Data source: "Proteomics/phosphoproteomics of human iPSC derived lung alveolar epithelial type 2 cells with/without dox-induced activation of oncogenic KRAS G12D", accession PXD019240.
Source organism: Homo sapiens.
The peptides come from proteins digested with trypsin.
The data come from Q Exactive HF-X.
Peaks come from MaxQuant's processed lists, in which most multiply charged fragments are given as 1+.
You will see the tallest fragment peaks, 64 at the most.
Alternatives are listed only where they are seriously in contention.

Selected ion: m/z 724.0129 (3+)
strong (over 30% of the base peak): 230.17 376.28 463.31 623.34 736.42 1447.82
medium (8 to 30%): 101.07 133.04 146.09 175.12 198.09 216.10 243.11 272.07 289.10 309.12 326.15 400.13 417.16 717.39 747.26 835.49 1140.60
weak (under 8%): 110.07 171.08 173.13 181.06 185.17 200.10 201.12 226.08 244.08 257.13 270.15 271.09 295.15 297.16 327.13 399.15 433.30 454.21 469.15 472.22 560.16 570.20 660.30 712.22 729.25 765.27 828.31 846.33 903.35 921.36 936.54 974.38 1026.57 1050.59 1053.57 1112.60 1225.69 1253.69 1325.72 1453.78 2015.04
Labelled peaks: 376.28 = y(1) | 463.31 = y(2) | 623.34 = y(3) | 736.42 = y(4) | 835.49 = y(5) | 936.54 = y(6) | 1050.59 = y(7) | 289.10 = b(2) | 417.16 = b(3) | 765.27 = b(6) | 921.36 = b(8) | 271.09 = b(2)-H2O | 272.07 = b(2)-NH3 | 399.15 = b(3)-H2O | 400.13 = b(3)-NH3 | 560.16 = b(4)-NH3 | 747.26 = b(6)-H2O | 846.33 = b(7)-H2O | 903.35 = b(8)-H2O | 974.38 = b(9)-H2O | 101.07 = a(1) | 173.13 = TV-CO internal | 198.09 = NT-H2O internal | 200.10 = AQ internal | 201.12 = TV internal | 216.10 = NT internal | 243.11 = QN internal | 257.13 = GAQ internal | 133.04 = C(cam) immonium | 230.17 = tag ion
Assignment: QC(+57.02)QC(+57.02)TSVGAQNTVIC(+57.02)SK(+229.16)
Confidence in the match: 0.99
Other possibilities: none
Calculated monoisotopic mass: 2169.0179 Da
Error: -0.5 ppm
Explained intensity: 66%
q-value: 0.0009
Protein: Epithelial cell adhesion molecule (EPCAM, P16422)
Location: 45-61
Organism: Homo sapiens
Order not shown by the fragments: Q1-C2, C4-S6, V7-G8, A9-Q10